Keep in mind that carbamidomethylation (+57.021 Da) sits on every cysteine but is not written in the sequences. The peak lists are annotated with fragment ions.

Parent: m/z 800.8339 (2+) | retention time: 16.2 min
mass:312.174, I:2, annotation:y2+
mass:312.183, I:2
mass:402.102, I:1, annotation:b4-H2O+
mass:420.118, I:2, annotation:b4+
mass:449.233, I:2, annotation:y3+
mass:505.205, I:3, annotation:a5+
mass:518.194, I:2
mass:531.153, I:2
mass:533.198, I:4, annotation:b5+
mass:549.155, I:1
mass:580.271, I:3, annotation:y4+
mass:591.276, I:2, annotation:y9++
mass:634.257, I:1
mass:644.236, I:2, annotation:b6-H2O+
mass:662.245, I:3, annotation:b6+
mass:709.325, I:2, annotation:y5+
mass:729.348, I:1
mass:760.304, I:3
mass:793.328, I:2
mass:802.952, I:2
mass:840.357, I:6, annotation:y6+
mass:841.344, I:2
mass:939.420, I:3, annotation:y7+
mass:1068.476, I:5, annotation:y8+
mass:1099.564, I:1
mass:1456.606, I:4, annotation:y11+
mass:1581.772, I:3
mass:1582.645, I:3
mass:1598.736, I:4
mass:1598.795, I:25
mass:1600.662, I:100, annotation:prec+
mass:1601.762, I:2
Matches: {"GSCDIEVMEMHHR": "almost certain"}
Modified residues: only the fixed ones
Chemical formula: C63H101N21O22S3
Theoretical neutral mass: 1599.6592 Da
Precursor mass error: -3.7 ppm
Matched intensity: 72%
Backbone bonds with an ion: 9 of 12
Protein: 4-hydroxy-tetrahydrodipicolinate reductase (dapB, B2UMF1)
Location: 122-134
Species: Akkermansia muciniphila
Order not shown by the fragments: G1-S2, C3-D4, H12-R13

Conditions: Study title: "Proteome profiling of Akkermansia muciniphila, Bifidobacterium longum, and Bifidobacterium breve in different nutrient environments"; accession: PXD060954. The sample was sourced from Akkermansia muciniphila ATCC BAA-835. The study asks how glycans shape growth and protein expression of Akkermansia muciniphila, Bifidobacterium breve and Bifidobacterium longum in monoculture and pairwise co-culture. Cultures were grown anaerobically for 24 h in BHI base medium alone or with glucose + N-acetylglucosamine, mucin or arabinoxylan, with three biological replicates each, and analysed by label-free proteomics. Conditions of this sample: strain: ATCC BAA-835; treatment: monoculture; medium: BHI base medium; material: cell pellet; time: 24 h. The digest was prepared with trypsin. These spectra were measured on timsTOF Pro.